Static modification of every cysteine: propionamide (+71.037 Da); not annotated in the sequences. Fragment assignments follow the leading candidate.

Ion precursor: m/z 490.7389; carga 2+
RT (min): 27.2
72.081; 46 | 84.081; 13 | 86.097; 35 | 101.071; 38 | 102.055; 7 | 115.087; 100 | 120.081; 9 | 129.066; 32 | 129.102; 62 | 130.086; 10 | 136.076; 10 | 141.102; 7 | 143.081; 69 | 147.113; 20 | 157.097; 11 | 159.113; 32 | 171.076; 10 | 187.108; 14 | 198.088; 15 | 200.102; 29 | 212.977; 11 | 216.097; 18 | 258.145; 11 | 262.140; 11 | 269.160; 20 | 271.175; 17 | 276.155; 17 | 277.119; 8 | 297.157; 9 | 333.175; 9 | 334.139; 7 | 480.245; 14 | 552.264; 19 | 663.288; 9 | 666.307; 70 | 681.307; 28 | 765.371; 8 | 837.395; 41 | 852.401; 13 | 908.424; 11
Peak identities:
72.081	immonium V
84.081	immonium K-NH3
101.071	a2+
102.055	immonium E
120.081	immonium F
129.066	b2+
129.102	y1-H2O+
130.086	y1-NH3+
147.113	y1+
198.088	b3-H2O+
216.097	b3+
258.145	ASV internal
262.140	y2+
297.157	b4-H2O+
333.175	y3+
334.139	GEF internal
480.245	y4+
666.307	y6+
765.371	y7+
852.401	y8+
Match: GASVGEFADK
Estimated probability: 0.99
Modified residues: none
Monoisotopic mass: 979.4611 Da
Mass error: +2.2 ppm
Share of listed intensity explained: 46%
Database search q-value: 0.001
Observed mass: 979.463 Da
Order not fixed by the main ion series: G1-A2, G5-E6

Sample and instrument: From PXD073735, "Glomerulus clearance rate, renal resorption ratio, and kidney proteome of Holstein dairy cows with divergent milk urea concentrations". This sample is of Bos taurus origin. Recorded for this sample: strain: German Holstein; material: kidney cortex and medulla; medium: total mixed ration, 15% crude protein. Cleavage enzyme: trypsin. The mass spectrometer was Q Exactive HF.